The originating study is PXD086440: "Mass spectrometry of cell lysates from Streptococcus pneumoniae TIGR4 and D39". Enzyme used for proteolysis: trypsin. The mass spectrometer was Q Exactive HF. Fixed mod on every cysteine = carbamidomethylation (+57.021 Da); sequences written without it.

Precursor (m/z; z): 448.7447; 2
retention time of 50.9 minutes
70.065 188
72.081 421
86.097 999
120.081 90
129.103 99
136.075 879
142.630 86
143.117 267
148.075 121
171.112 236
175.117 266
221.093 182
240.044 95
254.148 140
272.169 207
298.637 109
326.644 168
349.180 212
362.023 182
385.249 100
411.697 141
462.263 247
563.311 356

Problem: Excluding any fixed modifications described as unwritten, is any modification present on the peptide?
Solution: No, none.

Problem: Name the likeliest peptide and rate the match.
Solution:
#1 YGITISSR, probability 0.99

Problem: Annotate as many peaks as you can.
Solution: 86.097: imm L/I | 136.075: imm Y | 143.117: internal GI-CO | 171.112: internal GI | 175.117: y_1 | 221.093: b_2 | 349.180: y_3 | 462.263: y_4 | 563.311: y_5